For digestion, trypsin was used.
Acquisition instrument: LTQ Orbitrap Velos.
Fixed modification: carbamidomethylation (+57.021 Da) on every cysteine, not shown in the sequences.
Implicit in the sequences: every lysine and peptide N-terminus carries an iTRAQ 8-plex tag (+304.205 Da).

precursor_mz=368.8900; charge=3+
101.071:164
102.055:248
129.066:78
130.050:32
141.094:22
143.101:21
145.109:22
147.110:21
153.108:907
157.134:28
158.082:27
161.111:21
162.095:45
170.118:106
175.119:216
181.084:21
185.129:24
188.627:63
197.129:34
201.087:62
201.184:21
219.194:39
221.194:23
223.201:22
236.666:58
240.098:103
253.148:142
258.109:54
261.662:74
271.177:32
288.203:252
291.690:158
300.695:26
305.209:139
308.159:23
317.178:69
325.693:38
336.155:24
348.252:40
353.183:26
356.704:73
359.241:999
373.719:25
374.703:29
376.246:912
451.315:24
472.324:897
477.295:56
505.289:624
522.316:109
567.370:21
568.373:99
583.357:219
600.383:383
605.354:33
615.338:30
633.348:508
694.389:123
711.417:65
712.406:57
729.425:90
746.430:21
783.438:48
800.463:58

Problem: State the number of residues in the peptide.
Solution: The peptide is 7 residues long.

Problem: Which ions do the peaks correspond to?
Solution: 175.12: y1 +R | 288.20: y2 +I | 359.24: y3 +A | 472.32: y4 +L | 236.67: y4++ | 600.38: y5 +Q | 300.70: y5++ | 729.43: y6 +E | 376.25: b1 +A | 505.29: b2 +E | 633.35: b3 +Q | 746.43: b4 +L | 271.18: y2-NH3 | 583.36: y5-NH3 | 711.42: y6-H2O | 356.70: y6-NH3++ | 615.34: b3-H2O | 348.25: a1 | 477.30: a2 | 605.35: a3 | 157.13: internal LA-CO | 185.13: internal LA | 240.10: internal EQ-H2O | 258.11: internal EQ | 101.07: imm. Q | 102.06: imm. E

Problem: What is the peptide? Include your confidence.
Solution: AEQLAIR - highly likely, 90%

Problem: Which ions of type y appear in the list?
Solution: y1, y2, y3, y4, y5 and y6.

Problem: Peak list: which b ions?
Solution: b1, b2, b3 and b4.

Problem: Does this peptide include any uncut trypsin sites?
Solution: There are none.

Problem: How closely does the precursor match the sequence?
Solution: m/z (calc) = 368.8941; error = -11.2 ppm.